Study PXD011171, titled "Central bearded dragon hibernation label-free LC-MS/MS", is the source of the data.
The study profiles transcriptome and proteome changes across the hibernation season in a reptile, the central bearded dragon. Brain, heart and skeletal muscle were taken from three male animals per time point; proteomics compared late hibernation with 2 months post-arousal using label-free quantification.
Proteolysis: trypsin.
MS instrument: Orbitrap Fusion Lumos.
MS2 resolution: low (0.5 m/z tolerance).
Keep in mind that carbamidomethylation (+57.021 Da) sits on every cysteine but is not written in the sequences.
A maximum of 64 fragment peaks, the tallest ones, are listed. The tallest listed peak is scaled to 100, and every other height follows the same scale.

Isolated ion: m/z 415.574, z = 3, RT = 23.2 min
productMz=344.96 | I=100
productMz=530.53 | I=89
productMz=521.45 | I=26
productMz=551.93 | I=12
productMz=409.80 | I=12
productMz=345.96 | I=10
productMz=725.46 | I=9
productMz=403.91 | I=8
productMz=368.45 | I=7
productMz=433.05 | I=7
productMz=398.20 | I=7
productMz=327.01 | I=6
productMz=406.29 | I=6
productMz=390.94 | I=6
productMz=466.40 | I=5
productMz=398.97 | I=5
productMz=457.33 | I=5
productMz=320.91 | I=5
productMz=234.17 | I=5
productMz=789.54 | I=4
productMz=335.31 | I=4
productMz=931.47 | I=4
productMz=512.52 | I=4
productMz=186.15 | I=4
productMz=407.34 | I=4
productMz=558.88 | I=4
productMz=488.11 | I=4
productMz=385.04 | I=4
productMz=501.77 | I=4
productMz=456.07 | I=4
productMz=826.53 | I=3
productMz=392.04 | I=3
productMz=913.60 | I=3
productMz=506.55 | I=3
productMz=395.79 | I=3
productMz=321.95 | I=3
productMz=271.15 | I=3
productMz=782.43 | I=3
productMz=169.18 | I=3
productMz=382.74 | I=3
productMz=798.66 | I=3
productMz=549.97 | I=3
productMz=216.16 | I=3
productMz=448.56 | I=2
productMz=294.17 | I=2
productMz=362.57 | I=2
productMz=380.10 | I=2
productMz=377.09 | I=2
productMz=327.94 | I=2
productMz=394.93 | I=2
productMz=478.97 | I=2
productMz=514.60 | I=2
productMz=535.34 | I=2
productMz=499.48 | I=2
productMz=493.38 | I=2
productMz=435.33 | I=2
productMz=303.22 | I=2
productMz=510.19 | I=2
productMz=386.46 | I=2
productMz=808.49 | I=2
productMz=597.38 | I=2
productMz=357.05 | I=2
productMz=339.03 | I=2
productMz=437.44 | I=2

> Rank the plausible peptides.
GKGGRPAASKTSK, almost certain

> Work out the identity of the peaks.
{"y2": 234.17, "y3": 335.31, "y8": 789.54, "y11(2+)": 530.53, "b2": 186.15, "b9": 782.43, "b12(2+)": 549.97, "y2-H2O": 216.16, "y11-H2O(2+)": 521.45, "b2-NH3": 169.18, "parent-H2O(3+)": 409.80}

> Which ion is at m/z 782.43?
m/z 782.43, ion b9, the first 9 residues (GKGGRPAAS), charge 1+.

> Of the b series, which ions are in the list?
b2, b9 and b12.

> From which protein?
Nuclear ubiquitous casein and cyclin-dependent kinase substrate 1 isoform X1 (NUCKS1, A0A6J0U226), residues 236 to 248.

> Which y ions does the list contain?
y2, y3, y8 and y11.